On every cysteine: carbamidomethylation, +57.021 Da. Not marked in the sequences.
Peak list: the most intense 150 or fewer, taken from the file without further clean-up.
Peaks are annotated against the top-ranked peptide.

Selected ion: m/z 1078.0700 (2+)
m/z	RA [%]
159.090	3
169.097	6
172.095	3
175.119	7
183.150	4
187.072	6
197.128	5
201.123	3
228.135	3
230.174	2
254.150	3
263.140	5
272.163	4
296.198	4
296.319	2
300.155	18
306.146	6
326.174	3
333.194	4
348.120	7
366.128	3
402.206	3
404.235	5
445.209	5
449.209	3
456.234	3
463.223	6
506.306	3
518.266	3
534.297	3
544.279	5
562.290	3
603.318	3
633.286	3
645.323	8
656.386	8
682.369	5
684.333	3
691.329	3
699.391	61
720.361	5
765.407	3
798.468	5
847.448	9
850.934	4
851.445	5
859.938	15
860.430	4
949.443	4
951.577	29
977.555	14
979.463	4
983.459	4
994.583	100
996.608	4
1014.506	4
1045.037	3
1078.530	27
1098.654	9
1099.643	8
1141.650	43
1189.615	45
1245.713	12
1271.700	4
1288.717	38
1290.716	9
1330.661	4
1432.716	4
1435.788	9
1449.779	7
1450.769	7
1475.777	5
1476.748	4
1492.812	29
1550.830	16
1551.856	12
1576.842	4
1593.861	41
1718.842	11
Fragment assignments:
ion	m/z
y1 +R	175.119
y6	699.391
y7 +V	798.468
y9 +PV	994.583
y10 +F	1141.650
y11 +F	1288.717
y12 +F	1435.788
y13 +G	1492.812
y14 +T	1593.861
b2 +EG	187.072
b3 +I	300.155
b4 +Y	463.223
b5 +V	562.290
b7 +TG	720.361
b9 +FF	1014.506
y6-NH3	682.369
y9-NH3	977.555
y11-NH3	1271.700
y13-NH3	1475.777
y14-NH3	1576.842
b4-H2O	445.209
b5-H2O	544.279
b6-H2O	645.323
a3	272.163
a5	534.297
PV internal	197.128
VT internal	201.123
YV internal	263.140
PVV internal	296.198
TGF internal	306.146
Putative peptide: EGIYVTGFFFPVVPK(+43.01)GQAR
Assignment confidence: 0.85
PTMs: carbamylation on K15; Chemical formula: C103H151N25O26; Monoisotopic mass: 2154.1262 Da; Precursor error: -0.4 ppm; Cleavages seen: 12 of 18; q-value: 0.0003; Observed mass: 2154.125 Da; Residues the ladder does not order: E1-G2, P11-V12, P14-A18

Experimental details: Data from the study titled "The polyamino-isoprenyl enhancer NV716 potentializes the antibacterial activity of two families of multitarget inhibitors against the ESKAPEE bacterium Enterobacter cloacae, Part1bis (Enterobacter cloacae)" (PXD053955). Organism of origin: Enterobacter cloacae. Recorded for this sample: strain: ATCC 23355; material: cell lysate; extract: streptavidin enrichment of click-labelled proteins. Enzyme used for proteolysis: trypsin. Recorded on Q Exactive Plus. Peaks come from MaxQuant's processed lists, in which most multiply charged fragments are given as 1+.